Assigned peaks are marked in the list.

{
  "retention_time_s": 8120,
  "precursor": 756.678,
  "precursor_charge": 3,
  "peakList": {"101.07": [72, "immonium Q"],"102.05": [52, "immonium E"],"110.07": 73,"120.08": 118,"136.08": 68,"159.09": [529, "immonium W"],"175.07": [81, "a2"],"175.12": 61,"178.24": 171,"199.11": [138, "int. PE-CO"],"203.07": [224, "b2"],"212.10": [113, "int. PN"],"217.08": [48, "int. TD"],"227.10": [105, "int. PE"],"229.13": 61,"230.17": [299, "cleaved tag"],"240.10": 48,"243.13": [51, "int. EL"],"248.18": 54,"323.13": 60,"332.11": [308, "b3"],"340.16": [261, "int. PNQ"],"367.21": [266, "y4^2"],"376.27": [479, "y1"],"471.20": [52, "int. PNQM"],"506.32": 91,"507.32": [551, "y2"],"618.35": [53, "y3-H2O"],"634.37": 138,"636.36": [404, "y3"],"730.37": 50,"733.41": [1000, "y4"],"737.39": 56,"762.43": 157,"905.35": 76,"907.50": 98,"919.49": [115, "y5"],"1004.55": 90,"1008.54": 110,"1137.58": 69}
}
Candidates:
1. SDELPNQMSMTDWPEMK[TMT6plex] [good]
PTMs: a TMT 6/10/11-plex tag on K17
Formula: C93[13C]4H151N22[15N]O33S3
Theoretical neutral mass: 2267.0111 Da
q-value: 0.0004
Order taken from the database: S1-D2, L4-D12

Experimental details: The sample material stems from Felis catus. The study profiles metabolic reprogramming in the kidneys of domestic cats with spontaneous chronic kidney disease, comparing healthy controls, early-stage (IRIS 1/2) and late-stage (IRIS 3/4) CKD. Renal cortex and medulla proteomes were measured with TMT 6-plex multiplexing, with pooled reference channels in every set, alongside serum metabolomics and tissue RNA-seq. Proteins were subjected to digestion with trypsin. Tandem mass spectra were obtained on Orbitrap Fusion Lumos.